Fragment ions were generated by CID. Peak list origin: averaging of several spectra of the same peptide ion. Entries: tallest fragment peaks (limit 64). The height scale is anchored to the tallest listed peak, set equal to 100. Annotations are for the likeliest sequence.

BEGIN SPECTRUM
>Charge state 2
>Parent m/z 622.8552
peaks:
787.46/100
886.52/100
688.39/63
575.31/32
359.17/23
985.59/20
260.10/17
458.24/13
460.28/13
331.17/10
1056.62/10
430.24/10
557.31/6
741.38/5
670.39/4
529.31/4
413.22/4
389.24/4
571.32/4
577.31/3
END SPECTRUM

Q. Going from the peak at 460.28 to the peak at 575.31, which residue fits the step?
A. A residue mass of 115.03, that of aspartate (D), matches the observed gap of 115.03.

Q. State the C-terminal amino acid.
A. Arginine, written R.

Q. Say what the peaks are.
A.
  260.10 b3
  331.17 a4
  359.17 b4
  389.24 y3
  430.24 a5
  458.24 b5
  460.28 y4
  529.31 a6
  557.31 b6
  575.31 y5
  670.39 b7
  688.39 y6
  787.46 y7
  886.52 y8
  985.59 y9
  1056.62 y10

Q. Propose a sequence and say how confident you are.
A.
- GMAVVVLDALTR, probability 99%